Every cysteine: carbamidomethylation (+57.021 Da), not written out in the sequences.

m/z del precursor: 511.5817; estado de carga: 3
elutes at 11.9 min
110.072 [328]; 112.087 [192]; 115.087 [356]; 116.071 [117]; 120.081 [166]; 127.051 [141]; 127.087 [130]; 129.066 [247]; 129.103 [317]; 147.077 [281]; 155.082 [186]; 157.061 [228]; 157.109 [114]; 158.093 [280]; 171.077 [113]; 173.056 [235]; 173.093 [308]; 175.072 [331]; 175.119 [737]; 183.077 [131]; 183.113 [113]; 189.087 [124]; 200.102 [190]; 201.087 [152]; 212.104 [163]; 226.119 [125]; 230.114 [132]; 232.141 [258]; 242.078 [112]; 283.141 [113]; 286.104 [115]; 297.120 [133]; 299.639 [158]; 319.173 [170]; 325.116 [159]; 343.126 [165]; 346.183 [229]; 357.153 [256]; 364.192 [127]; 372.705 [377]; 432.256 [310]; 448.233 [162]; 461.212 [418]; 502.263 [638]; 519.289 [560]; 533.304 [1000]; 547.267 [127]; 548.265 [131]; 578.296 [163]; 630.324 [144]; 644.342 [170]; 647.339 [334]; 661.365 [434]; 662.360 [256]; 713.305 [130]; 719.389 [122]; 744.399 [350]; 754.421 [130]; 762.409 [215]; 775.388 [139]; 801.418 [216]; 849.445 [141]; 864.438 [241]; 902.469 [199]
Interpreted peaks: y1 +R (175.119), y5 (519.289), y7 +PQ (744.399), y7++ (372.705), y8 +G (801.418), y9 +T (902.469), b2 +SS (175.072), y1-H2O (157.109), y1-NH3 (158.093), y5-NH3 (502.263), y6-NH3 (630.324), y7-NH3++ (364.192), y12-NH3++ (578.296), b2-H2O (157.061), b3-H2O (286.104), b4-H2O (343.126), a2 (147.077), int. GAA (200.102), int. GPQ (283.141), Imm-R-NH3 (112.087)
Assignment: SSEGAAQTGPQGTVSR
Estimated confidence: fairly high
PTMs: none
Molecular formula: C60H101N21O26
Precursor mass error: +0.4 ppm
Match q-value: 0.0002
Protein match: YtxH domain-containing protein (MXAN_2720, Q1D8T6)
Taxon: Myxococcus xanthus
Precursor neutral mass: 1531.723 Da

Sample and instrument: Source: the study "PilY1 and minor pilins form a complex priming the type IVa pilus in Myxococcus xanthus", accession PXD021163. Organism of origin: Myxococcus xanthus DK 1622. The sample: strain: DK1622 derivative. Protease: trypsin. Acquisition instrument: Q Exactive.